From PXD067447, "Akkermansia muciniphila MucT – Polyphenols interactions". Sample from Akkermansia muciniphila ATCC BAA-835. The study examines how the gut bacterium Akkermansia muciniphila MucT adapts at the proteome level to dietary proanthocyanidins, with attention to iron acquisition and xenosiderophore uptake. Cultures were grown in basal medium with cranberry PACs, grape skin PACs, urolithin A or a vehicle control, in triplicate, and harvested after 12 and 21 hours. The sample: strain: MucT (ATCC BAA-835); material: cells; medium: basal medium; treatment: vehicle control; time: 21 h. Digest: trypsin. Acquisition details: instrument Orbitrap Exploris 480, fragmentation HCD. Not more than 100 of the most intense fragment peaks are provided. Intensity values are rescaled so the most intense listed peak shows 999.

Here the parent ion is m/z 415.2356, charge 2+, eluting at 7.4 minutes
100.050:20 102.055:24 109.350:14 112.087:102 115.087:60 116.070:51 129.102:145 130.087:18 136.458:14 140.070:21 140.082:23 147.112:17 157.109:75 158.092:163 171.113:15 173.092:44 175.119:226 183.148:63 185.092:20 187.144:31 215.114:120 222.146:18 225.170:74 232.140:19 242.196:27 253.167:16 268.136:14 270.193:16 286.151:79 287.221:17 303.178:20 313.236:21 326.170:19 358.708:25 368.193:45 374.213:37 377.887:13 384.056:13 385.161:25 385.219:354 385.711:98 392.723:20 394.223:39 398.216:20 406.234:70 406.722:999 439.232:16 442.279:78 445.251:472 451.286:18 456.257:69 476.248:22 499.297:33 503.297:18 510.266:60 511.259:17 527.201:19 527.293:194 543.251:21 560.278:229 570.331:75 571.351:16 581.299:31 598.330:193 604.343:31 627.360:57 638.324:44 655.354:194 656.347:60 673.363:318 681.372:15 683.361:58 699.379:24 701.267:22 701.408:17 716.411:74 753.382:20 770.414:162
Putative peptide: RIDAAAGR (very strong, 99%)
Modifications: none | Monoisotopic mass: 828.4566 Da | Share of listed intensity explained: 71% | From protein: Enterotoxin (Amuc_0216, B2UMB0) | Residues: 493-500 | Protein's organism: Akkermansia muciniphila | Neutral mass: 828.457 Da | Residues the ladder does not order: none
Marked peaks: 112.087 = imm(R-NH3); 157.109 = y1-H2O; 158.092 = y1-NH3; 175.119 = y1; 215.114 = y2-NH3; 232.140 = y2; 242.196 = a2; 253.167 = b2-NH3; 270.193 = b2; 286.151 = y3-NH3; 303.178 = y3; 368.193 = b3-NH3; 374.213 = y4; 385.219 = b3; 406.234 = precursor-H2O++; 406.722 = precursor-NH3++; 439.232 = b4-NH3; 445.251 = y5; 456.257 = b4; 499.297 = a5; 510.266 = b5-NH3; 527.293 = b5; 543.251 = y6-NH3; 560.278 = y6; 581.299 = b6-NH3; 598.330 = b6; 627.360 = a7; 638.324 = b7-NH3; 655.354 = b7; 673.363 = y7